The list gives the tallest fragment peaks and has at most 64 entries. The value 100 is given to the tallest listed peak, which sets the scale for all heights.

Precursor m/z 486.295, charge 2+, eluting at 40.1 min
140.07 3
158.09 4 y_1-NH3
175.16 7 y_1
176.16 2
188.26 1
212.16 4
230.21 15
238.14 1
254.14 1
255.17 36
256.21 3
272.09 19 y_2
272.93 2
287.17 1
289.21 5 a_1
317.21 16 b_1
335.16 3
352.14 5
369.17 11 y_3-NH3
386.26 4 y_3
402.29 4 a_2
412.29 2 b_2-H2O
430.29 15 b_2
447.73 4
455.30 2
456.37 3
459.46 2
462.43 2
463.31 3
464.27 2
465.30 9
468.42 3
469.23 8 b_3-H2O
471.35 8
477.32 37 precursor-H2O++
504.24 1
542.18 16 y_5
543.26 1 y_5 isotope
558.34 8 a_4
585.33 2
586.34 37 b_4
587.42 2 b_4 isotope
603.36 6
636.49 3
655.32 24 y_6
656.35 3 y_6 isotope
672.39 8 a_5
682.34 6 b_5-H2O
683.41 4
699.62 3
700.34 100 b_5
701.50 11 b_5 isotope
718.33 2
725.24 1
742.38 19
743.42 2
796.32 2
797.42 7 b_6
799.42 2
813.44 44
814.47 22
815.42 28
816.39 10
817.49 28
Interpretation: [+229.1629]-SLGVNPR
Est. probability: 0.98
Calculated mass: 970.5763 Da | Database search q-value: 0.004 | Precursor neutral mass: 970.575 Da | Order not shown by the fragments: G3-V4

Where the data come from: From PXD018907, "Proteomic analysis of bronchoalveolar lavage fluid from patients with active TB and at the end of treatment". The specimen is from Homo sapiens. Experimental condition: material: bronchoalveolar lavage fluid supernatant; mixed groups: active TB pretreatment and end of treatment in one TMT set; extract: albumin and IgG depleted, C18 StageTip fractionated peptides; fraction: fraction 4. The protease used was trypsin. Instrument: Orbitrap Fusion Lumos; fragmentation: CID. Fragment tolerance: 0.5 m/z.